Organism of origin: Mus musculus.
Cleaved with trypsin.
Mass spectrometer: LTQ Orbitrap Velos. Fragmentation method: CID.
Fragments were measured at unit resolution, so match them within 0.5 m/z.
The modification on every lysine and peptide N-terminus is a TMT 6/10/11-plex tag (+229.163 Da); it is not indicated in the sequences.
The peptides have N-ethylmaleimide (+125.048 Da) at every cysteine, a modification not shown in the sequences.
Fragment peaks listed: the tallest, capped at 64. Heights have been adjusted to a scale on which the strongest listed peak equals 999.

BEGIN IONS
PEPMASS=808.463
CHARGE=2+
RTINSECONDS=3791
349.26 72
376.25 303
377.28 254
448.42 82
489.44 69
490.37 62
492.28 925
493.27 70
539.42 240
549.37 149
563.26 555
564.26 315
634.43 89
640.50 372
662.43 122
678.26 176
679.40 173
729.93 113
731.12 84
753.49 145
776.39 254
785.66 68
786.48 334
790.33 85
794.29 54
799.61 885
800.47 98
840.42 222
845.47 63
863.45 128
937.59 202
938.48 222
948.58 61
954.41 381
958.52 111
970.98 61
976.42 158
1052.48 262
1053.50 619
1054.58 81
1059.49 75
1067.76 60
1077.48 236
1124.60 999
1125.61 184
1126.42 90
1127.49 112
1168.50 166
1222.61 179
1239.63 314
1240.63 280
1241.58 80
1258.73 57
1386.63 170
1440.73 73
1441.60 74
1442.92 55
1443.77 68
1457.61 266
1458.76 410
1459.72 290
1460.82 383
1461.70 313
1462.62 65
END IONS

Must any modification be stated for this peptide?
None to report.

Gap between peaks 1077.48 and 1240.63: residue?
The spacing of 163.15 matches tyrosine (Y), whose residue mass is 163.06.

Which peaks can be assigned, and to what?
y1 +K 376.25; y2 +Y 539.42; y3 +T 640.50; y4 +L 753.49; y5 +S 840.42; y6 +N 954.41; y7 +L 1067.76; y8 +G 1124.60; y8 2+ 563.26; y9 +D 1239.63; b2 +FD 492.28; b3 +G 549.37; b4 +L 662.43; b5 +N 776.39; b6 +S 863.45; b7 +L 976.42; b8 +T 1077.48; b9 +Y 1240.63; y6-NH3 937.59; b6-H2O 845.47; b7-H2O 958.52; b8-H2O 1059.49; a1 349.26; a4 634.43; a7 948.58; b9-H2O or y9-NH3 1222.61; parent-H2O 2+ 799.61; b2 isotope 493.27; y8 isotope 1125.61; b9 isotope 1241.58

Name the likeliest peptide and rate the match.
FDGLNSLTYK (confidence 99%)

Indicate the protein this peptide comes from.
Beta-1,4-galactosyltransferase 1 (B4galt1, P15535), residues 369 to 378.

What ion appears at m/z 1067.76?
The peak at m/z 1067.76 is assigned to y7, which represents the last 7 residues (LNSLTYK), charge 1+.

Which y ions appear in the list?
y1, y2, y3, y4, y5, y6, y7, y8 and y9.